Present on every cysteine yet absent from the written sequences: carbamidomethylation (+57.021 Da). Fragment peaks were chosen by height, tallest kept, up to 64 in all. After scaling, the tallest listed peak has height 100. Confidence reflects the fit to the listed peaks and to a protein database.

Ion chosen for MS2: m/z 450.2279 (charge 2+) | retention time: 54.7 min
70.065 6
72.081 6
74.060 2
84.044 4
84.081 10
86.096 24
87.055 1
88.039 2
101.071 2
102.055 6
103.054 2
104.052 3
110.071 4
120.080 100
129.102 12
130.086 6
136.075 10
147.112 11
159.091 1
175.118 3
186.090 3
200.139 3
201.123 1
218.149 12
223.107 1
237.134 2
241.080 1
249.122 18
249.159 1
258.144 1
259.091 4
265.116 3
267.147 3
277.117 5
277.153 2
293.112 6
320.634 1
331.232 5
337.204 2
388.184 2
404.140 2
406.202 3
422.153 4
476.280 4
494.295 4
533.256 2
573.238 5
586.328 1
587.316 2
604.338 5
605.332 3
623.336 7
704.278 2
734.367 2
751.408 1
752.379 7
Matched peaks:
y(1): 147.112
y(2): 218.149
y(3): 331.232
y(4): 494.295
y(5): 623.336
y(6): 752.379
b(2): 277.117
y(1)-18: 129.102
y(1)-17: 130.086
y(2)-18: 200.139
y(2)-17: 201.123
y(5)-18: 605.332
y(6)-18: 734.367
a(2): 249.122
int EE-18: 241.080
int YL-28: 249.159
int EE: 259.091
int EY-28: 265.116
int YL: 277.153
int EY: 293.112
int EEY-18: 404.140
int EEY: 422.153
imm(E-18): 84.044
imm(K-17): 84.081
imm(L/I): 86.096
imm(E): 102.055
imm(F): 120.080
imm(Y): 136.075
Sequence: FEEYLAK, probability 99%
Mods: none
Molecular formula: C43H62N8O13
Precursor mass error: -2.7 ppm
Matched intensity: 79%
Protein match: oxoglutarate dehydrogenase (succinyl-transferring) (MEDL_47223, A0A8S3TLU8)
Protein positions: 18-24
Observed mass: 898.441 Da
Residues the ladder does not order: none

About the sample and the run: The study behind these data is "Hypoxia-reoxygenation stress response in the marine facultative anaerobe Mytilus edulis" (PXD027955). In terms of species, the sample is from Mytilus edulis. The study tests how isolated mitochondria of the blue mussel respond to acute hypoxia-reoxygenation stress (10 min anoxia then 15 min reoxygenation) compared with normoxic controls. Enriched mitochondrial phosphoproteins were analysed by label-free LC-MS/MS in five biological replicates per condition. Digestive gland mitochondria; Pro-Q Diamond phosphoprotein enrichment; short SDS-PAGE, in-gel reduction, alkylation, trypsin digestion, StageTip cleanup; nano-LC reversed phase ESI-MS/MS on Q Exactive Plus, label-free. Sample details: material: digestive gland mitochondria; extract: phosphoprotein enrichment; treatment: hypoxia-reoxygenation (10 min anoxia, 15 min reoxygenation). The proteins underwent trypsin digestion.